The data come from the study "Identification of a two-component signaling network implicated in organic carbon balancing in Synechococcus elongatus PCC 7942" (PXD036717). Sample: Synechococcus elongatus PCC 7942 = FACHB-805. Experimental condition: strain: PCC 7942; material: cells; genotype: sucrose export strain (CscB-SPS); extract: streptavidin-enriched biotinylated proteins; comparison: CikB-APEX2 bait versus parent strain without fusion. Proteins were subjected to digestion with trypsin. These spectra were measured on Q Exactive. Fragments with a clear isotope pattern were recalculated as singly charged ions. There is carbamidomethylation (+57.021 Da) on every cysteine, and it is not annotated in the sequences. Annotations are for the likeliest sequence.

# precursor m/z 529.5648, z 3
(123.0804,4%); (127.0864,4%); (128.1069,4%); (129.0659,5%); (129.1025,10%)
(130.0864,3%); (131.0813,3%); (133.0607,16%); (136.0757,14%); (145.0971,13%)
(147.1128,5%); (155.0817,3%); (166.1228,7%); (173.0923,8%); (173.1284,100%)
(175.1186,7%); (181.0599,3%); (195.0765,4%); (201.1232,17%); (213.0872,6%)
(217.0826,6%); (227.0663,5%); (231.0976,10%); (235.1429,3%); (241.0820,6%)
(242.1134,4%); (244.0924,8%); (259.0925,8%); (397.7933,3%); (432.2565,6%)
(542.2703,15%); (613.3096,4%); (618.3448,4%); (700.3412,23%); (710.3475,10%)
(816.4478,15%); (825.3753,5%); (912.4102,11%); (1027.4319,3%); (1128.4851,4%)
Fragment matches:
- a2, 173.1284
- b2, 201.1232
- imm(Y), 136.0757
- y7, 912.4102
- int(ET), 231.0976
- y5, 710.3475
- y1-H2O, 129.1025
- int(EE), 259.0925
- int(TD), 217.0826
- y3, 432.2565
- int(EE-H2O), 241.0820
- int(ET-H2O), 213.0872
- y6, 825.3753
- y1, 147.1128
- y9, 1128.4851
- y8, 1027.4319
- y1-NH3, 130.0864
ID: SLEETDSDYDREK
Est. probability: 0.99
Close rivals: none
Modified residues: none; Theoretical neutral mass: 1585.6744 Da; Share of listed intensity explained: 58%; Bond coverage: 8 of 12; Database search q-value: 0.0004; Species: Synechococcus sp.; Observed mass: 1585.673 Da; Stretches of unproven order: S1-L2, Y9-D10, R11-E12